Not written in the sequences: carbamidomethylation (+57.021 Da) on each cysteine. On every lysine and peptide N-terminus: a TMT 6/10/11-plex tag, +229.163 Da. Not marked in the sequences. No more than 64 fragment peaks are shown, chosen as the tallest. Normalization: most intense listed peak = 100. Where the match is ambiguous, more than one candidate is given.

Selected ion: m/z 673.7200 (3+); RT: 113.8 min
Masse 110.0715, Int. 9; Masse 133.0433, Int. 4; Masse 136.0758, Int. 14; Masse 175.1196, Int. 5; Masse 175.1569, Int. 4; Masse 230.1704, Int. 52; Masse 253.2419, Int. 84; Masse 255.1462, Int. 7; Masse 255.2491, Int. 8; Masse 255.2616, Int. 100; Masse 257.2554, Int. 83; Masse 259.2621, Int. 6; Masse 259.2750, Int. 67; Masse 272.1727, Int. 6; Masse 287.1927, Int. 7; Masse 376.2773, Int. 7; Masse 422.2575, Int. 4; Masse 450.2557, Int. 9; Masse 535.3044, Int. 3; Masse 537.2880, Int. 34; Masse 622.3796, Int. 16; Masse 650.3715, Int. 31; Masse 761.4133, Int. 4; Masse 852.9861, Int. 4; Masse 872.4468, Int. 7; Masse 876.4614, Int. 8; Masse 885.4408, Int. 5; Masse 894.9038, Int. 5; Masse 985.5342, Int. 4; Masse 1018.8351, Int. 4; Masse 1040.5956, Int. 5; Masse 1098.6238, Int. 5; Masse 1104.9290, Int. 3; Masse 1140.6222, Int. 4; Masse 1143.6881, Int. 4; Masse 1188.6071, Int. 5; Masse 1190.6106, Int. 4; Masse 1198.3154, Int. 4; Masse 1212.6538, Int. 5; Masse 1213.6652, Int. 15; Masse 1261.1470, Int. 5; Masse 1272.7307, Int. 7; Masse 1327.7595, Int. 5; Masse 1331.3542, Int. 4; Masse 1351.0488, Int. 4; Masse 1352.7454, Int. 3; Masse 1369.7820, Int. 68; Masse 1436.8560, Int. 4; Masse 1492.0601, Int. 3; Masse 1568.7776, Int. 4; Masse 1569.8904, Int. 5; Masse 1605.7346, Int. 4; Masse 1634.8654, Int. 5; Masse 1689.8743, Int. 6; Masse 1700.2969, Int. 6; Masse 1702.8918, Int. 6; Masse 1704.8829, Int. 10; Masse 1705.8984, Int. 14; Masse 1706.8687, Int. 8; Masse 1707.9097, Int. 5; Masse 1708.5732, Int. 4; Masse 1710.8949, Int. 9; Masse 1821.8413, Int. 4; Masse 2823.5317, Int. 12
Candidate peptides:
1. GYSIPECQKILPR 0.99
Formula: C85[13C]8H153N21[15N]2O24S; Bond coverage: 9 of 12; From protein: Citrate synthase (MGAL_10B048303, A0A8B6C153); Species: Mytilus galloprovincialis; Measured neutral mass: 2018.138 Da; Stretches of unproven order: C7-K9
Ion assignments: imm. C(cam) = 133.0433, imm. Y = 136.0758, y1 = 175.1196, intact tag = 230.1704, y2-NH3 = 255.1462, y2 = 272.1727, b1 = 287.1927, a2 = 422.2575, b2 = 450.2557, b3 = 537.2880, a4 = 622.3796, b4 = 650.3715, b9 2+ = 761.4133, PECQK internal = 872.4468, b6 = 876.4614, PECQKI internal = 985.5342, y7 = 1143.6881, y8 = 1272.7307, y9-NH3 = 1352.7454, y9 = 1369.7820, y11 = 1569.8904

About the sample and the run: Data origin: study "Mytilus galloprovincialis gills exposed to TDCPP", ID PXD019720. Taxonomy: Mytilus galloprovincialis. The sample: run type: fraction series; material: gills; mixed conditions: control, solvent control (acetone) and TDCPP 10 µg/L at 7 and 28 days; extract: high pH reversed-phase peptide fraction; fraction: fraction 6. Enzymatic digestion was performed using trypsin. Note that the instrument was LTQ Orbitrap Elite.